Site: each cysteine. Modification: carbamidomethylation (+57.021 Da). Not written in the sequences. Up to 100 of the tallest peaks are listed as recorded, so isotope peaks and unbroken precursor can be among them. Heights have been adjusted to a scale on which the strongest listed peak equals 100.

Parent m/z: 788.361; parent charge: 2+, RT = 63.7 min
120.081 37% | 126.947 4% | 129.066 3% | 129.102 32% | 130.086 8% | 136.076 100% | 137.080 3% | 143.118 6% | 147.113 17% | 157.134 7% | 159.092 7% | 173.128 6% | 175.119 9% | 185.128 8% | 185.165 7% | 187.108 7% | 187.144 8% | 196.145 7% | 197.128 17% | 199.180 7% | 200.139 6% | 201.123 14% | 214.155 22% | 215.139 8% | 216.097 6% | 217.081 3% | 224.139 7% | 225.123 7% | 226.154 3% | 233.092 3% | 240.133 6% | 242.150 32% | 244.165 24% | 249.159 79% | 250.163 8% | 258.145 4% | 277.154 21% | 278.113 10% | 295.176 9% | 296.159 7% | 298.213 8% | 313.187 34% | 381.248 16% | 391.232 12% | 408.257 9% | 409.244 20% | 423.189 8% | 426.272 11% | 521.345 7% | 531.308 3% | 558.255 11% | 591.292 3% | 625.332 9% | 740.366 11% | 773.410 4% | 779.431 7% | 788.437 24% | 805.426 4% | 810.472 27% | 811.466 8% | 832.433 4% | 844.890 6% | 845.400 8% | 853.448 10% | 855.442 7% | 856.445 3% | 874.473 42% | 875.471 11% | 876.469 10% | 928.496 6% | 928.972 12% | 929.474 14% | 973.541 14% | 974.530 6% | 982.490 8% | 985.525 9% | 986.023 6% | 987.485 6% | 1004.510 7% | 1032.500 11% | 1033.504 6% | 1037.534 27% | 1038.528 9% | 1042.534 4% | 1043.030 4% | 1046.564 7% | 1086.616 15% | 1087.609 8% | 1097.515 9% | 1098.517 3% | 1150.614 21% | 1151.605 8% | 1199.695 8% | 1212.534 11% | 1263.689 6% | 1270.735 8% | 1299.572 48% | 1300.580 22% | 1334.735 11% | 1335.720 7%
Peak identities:
147.113: y1
244.165: y2
391.232: y3
625.332: y5
740.366: y6
853.448: y7
982.490: y8
1097.515: y9
1212.534: y10
1299.572: y11
277.154: b2
129.102: y1-H2O
130.086: y1-NH3
226.154: y2-H2O
249.159: a2
120.081: imm F
136.076: imm Y
137.080: imm Y+i
250.163: a2+i
1098.517: y9+i
1300.580: y11+i
Potential peptides:
1. YLSDDELDSFFPK (confidence 99%)
Modifications: none; Molecular formula: C73H102N14O25; Explained intensity: 38%; Bonds covered: 10 of 12; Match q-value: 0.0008; Protein match: Splicing factor 3B subunit 1 (sf3b1, A0A2B4SGD7); Residues: 414-426; Measured neutral mass: 1574.707 Da; Residues whose order the peaks leave open: Y1-L2, S9-F10
Probably co-isolated: QLAILYPM[Oxidation]VVDVAK (2+, m/z 788.45): b2 242.150, b3 313.187, b4 426.272, y8 874.473, y9 1037.534, y10 1150.614, y12 1334.735

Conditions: The sample was obtained from Stylophora pistillata. Sample details: material: whole body tissue; treatment: seawater pCO2 ~940 ppm; time: 62 days; medium: seawater at 28 C; method: Q Exactive HF, label-free. Protease used: trypsin. MS2 fragmentation method: HCD.